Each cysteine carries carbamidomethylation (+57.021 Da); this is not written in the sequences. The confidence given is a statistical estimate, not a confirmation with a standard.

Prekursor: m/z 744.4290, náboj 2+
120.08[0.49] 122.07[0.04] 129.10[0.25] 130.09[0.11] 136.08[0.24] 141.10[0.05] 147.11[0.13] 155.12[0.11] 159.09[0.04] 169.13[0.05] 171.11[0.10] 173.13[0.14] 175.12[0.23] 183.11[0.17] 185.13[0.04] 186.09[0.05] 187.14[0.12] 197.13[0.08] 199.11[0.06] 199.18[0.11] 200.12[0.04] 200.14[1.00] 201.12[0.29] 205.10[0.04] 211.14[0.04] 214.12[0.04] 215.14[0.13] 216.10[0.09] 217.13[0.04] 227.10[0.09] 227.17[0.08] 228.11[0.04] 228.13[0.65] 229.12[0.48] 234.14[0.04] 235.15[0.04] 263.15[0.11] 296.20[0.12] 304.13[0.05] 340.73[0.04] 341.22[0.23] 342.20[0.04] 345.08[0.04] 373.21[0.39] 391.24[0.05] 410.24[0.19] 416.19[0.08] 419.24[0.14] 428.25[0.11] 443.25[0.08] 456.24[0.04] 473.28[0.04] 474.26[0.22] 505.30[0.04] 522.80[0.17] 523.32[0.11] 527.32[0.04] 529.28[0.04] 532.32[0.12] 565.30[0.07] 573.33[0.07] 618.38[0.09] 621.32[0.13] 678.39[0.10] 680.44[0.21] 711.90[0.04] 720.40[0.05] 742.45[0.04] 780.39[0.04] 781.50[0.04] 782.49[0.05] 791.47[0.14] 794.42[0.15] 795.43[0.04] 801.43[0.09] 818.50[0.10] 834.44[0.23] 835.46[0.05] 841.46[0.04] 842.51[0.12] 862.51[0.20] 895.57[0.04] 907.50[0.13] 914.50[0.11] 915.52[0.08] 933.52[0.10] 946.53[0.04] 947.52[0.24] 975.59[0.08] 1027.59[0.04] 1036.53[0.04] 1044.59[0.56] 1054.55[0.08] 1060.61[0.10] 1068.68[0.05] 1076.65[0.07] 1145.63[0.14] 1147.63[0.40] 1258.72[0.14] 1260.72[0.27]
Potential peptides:
* NIISLLNVFTPQ(+0.98)K [0.90]
PTMs: deamidation on Q12; Formula: C69H114N16O20; Precursor mass error: +2.6 ppm; Measured neutral mass: 1486.843 Da; Residues whose order the peaks leave open: N1-I2, P11-Q12
Peak identities: 147.11 [y1]; 373.21 [y3]; 474.26 [y4]; 621.32 [y5]; 720.40 [y6]; 834.44 [y7]; 947.52 [y8]; 1060.61 [y9]; 1147.63 [y10]; 1260.72 [y11]; 228.13 [b2]; 341.22 [b3]; 428.25 [b4]; 129.10 [y1-H2O]; 130.09 [y1-NH3]; 456.24 [y4-H2O]; 678.39 [y12-H2O(2+)]; 410.24 [b4-H2O]; 523.32 [b5-H2O]; 200.14 [a2]; 120.08 [immonium F]

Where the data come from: The sample material stems from Homo sapiens. The sample: run type: fraction series; strain: HEK293; material: cells; dose: 1 mg peptide; fraction: 06. Digestion: trypsin. Peptide fragmentation: HCD.